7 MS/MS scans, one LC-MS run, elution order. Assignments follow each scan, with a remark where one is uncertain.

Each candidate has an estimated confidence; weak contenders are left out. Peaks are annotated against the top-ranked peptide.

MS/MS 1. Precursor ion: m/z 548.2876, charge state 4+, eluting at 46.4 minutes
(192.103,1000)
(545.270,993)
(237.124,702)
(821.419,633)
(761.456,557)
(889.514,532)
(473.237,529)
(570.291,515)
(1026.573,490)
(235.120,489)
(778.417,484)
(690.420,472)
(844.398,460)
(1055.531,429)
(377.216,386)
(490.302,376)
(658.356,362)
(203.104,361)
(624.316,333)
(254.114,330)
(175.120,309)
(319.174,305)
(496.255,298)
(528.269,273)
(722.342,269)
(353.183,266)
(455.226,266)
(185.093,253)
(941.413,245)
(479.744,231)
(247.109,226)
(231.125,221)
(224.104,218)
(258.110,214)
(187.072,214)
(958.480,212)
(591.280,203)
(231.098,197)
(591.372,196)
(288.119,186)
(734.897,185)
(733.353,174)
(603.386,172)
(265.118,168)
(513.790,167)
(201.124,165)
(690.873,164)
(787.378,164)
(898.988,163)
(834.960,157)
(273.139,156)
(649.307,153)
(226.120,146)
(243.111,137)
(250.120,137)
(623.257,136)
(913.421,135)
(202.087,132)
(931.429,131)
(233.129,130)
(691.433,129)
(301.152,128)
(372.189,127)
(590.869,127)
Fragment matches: {"a2": 237.124, "y7": 761.456, "y8": 889.514, "y9": 1026.573, "y14^2": 778.417, "y6": 690.420, "y3": 377.216, "y4": 490.302, "b7": 722.342, "b2-H2O": 247.109, "EGA internal": 258.110, "TEG internal": 288.119, "y13^2": 734.897, "y5": 603.386, "b2": 265.118, "y9^2": 513.790, "y12-NH3^2": 690.873, "y17^2": 898.988, "y15^2": 834.960, "QDK internal": 372.189}
Ranking:
1) YTEGALSAQDKHQASLLTSR[Methyl] (confidence 0.70)

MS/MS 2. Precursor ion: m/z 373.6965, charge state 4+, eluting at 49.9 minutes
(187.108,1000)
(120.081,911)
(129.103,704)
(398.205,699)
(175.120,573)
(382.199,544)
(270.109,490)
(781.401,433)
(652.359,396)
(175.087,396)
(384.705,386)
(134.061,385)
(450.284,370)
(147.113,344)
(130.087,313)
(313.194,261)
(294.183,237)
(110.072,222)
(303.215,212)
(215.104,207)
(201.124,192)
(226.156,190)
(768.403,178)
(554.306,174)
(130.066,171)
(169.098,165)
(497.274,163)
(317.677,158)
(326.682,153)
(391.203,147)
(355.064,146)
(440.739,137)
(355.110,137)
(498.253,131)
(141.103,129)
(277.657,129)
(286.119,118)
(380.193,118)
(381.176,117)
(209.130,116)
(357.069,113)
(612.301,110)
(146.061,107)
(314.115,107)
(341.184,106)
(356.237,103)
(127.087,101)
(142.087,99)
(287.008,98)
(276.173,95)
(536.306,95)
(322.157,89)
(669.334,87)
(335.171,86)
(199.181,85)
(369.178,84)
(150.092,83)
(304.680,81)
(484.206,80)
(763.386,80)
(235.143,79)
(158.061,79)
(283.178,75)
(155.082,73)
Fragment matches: {"Imm-F": 120.081, "b4": 398.205, "y1": 175.120, "y5-H2O^2": 382.199, "PGD internal": 270.109, "y5": 781.401, "y4": 652.359, "y3": 450.284, "y2": 303.215, "b2": 226.156, "b5": 497.274, "y4^2": 326.682, "y5^2": 391.203, "y6^2": 440.739, "y7^2": 498.253, "b4-H2O": 380.193, "b4-NH3": 381.176, "b2-NH3": 209.130, "b6": 612.301, "PGDV internal": 369.178, "PGDVD internal": 484.206, "y5-H2O": 763.386, "b3": 283.178}
Ranking:
1) KPGDVDVEW[Oxidation]FKR (confidence 0.90)
Precursor error: +3.4 ppm
Bond coverage: 10 of 11
Residues whose order the peaks leave open: K1-P2

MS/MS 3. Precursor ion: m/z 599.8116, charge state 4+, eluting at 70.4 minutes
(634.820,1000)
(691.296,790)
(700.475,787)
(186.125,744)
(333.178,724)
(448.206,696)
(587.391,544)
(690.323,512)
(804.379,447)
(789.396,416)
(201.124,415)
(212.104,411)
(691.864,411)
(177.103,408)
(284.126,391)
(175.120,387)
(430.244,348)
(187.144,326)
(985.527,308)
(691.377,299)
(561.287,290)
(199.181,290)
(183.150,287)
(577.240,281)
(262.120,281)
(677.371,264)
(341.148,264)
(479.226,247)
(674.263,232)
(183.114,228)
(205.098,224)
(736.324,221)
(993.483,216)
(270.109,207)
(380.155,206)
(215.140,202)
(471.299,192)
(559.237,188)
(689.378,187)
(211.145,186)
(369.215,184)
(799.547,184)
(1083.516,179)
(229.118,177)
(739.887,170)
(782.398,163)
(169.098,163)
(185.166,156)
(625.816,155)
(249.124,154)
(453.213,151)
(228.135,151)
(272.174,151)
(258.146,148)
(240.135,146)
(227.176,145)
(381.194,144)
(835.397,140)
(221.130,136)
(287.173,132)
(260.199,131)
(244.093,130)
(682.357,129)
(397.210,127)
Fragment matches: {"b12^2": 634.820, "y6": 691.296, "b2": 186.125, "y3": 333.178, "y4": 448.206, "y7": 804.379, "PAD internal": 284.126, "b9": 985.527, "y6-NH3": 674.263, "y5-H2O": 559.237, "b14^2": 739.887, "b2-NH3": 169.098, "b12-H2O^2": 625.816, "SEVH internal": 453.213, "y2-H2O": 258.146, "b3": 287.173, "b13-H2O^2": 682.357, "PADI internal": 397.210}
Ranking:
1) GKTFVSEVHPADIPLINEN[Deamidated]GEK with an M+1 precursor (confidence 0.60)

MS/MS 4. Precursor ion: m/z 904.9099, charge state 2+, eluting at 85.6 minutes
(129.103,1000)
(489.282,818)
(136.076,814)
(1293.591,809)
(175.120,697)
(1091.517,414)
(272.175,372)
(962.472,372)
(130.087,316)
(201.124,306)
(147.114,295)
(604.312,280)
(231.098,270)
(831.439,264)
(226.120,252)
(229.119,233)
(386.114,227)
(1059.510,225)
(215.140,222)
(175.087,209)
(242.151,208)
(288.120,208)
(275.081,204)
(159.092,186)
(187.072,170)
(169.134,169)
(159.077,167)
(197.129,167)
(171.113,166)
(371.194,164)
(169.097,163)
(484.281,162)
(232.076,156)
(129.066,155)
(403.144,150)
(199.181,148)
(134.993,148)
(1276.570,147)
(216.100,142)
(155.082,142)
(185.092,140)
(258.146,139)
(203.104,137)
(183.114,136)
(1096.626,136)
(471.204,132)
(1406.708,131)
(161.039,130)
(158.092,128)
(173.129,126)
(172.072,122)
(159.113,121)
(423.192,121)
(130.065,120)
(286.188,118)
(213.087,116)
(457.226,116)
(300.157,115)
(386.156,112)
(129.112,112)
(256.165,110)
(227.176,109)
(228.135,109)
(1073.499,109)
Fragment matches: {"y5": 489.282, "y11": 1293.591, "y1": 175.120, "y10": 1091.517, "y9": 962.472, "y6": 604.312, "y8": 831.439, "b5-NH3": 386.114, "b4": 275.081, "Imm-W": 159.092, "b5": 403.144, "y11-NH3": 1276.570, "SGL internal": 258.146, "y1-NH3": 158.092, "b3": 172.072, "Imm-R": 129.112, "y10-H2O": 1073.499}
Ranking:
1) GGGCQIW[Oxidation]EMNIDGSGLR (confidence 0.99)
Precursor error: +3.9 ppm
Bond coverage: 10 of 16
Taxon: Kuenenia stuttgartiensis
Residues whose order the peaks leave open: N10-I11, G13-L16

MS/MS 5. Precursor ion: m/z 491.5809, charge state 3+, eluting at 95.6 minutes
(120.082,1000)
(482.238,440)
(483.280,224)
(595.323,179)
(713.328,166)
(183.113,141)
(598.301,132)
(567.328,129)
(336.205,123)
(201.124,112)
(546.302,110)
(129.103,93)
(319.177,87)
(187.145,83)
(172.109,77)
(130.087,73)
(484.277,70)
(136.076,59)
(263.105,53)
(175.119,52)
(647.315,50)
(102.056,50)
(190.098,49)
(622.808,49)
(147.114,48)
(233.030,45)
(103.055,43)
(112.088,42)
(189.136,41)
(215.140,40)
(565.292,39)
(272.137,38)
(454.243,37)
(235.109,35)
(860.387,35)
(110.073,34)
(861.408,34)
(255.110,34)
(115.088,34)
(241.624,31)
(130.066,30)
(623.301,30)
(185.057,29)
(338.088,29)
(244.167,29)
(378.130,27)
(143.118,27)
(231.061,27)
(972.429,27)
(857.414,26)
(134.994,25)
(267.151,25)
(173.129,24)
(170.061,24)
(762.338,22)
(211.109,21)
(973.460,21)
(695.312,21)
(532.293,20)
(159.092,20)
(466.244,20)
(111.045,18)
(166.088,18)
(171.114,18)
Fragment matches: {"Imm-F": 120.082, "b4-H2O": 482.238, "y3": 483.280, "b5-H2O": 595.323, "y5": 713.328, "y4": 598.301, "y2": 336.205, "a2": 201.124, "y2-NH3": 319.177, "y1-NH3": 172.109, "FD internal": 263.105, "a1": 102.056, "y9^2": 622.808, "Imm-R-NH3": 112.088, "y1": 189.136, "y8^2": 565.292, "DR internal": 272.137, "FD-CO internal": 235.109, "y6": 860.387, "b4-H2O^2": 241.624, "FDD internal": 378.130, "DD internal": 231.061, "b7-H2O": 857.414, "b2-H2O": 211.109, "y5-H2O": 695.312, "DRLF internal": 532.293, "y3-NH3": 466.244}
Ranking:
1) EVDRLFDDFFR[Methyl] (confidence 0.90)
Precursor error: +7.7 ppm
Bond coverage: 8 of 10
Residues whose order the peaks leave open: E1-V2, R4-L5

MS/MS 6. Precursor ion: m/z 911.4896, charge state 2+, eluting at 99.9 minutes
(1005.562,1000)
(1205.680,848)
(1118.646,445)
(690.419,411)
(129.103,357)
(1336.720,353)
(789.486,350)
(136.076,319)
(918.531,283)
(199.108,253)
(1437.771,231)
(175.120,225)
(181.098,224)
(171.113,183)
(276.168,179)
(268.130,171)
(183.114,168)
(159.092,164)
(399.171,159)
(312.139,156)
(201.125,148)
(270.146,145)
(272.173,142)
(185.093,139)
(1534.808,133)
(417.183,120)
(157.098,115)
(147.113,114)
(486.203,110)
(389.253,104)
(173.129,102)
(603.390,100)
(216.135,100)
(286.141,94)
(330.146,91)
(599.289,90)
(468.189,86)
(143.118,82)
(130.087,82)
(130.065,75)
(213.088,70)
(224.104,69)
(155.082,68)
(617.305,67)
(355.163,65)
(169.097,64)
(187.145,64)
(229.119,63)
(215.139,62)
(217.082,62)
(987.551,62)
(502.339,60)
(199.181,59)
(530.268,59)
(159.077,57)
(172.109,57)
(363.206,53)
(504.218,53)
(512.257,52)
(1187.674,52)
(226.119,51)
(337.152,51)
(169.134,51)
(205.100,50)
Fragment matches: {"y9": 1005.562, "y11": 1205.680, "y10": 1118.646, "y6": 690.419, "y12": 1336.720, "y7": 789.486, "y8": 918.531, "PT internal": 199.108, "y13": 1437.771, "PT-H2O internal": 181.098, "PT-CO internal": 171.113, "y2": 276.168, "SPT-H2O internal": 268.130, "b2-H2O": 183.114, "b2": 201.125, "b3-H2O": 270.146, "SP internal": 185.093, "SPTM internal": 417.183, "SP-CO internal": 157.098, "y3": 389.253, "a2": 173.129, "y5": 603.390, "SPT internal": 286.141, "b6-H2O": 599.289, "b6": 617.305, "TL-CO internal": 187.145, "EV internal": 229.119, "TL internal": 215.139, "SE internal": 217.082, "y9-H2O": 987.551, "y4": 502.339, "PTMSL internal": 530.268, "y1-NH3": 172.109, "y11-H2O": 1187.674}
Ranking:
1) ISSPTMSLSEVSTLISR[Methyl] (confidence 0.65)

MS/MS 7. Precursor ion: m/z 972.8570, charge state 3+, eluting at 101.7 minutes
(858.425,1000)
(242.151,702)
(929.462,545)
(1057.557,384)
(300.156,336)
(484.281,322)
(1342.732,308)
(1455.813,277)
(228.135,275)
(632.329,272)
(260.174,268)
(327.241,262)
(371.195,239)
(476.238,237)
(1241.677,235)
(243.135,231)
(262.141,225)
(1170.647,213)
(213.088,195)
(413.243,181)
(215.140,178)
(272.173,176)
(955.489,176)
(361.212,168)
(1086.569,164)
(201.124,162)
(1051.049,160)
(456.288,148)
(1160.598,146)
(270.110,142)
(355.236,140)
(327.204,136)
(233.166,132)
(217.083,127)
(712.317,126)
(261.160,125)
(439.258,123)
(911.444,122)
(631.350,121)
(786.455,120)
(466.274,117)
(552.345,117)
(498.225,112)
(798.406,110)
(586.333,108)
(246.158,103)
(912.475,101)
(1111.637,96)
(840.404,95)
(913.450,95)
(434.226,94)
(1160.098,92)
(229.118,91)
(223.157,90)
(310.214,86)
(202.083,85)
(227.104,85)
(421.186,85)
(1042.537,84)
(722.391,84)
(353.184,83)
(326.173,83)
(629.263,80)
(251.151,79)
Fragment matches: {"y8": 858.425, "b3": 242.151, "y9": 929.462, "y10": 1057.557, "GLE internal": 300.156, "b5": 484.281, "y13": 1342.732, "y14": 1455.813, "y6": 632.329, "a4": 327.241, "GVDV internal": 371.195, "y4": 476.238, "y12": 1241.677, "LE internal": 243.135, "y2": 262.141, "y11": 1170.647, "LGLE internal": 413.243, "LT internal": 215.140, "y3": 361.212, "y22^2": 1086.569, "y21^2": 1051.049, "b12": 1160.598, "b4": 355.236, "NVL internal": 327.204, "LF-CO internal": 233.166, "LF internal": 261.160, "y9-H2O": 911.444, "b5-H2O": 466.274, "PEGVD internal": 498.225, "y23^2": 1160.098, "NS internal": 202.083, "PE internal": 227.104, "y21-NH3^2": 1042.537}
Ranking:
1) ALGLELFAGNSSSNVLTAIKAPEGVDVDK with an M+1 precursor (confidence 0.99)
Bond coverage: 18 of 28
Taxon: Kuenenia stuttgartiensis
Residues whose order the peaks leave open: A1-G3, G9-S12, S13-V15, P22-E23, G24-V25, D28-K29

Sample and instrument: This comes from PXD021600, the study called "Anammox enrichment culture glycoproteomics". The study's record names Candidatus Kuenenia stuttgartensis and Candidatus Brocadia sapporoensis. The sample: material: enrichment culture biomass. Proteolysis: trypsin. Data were collected with HCD fragmentation on Q Exactive.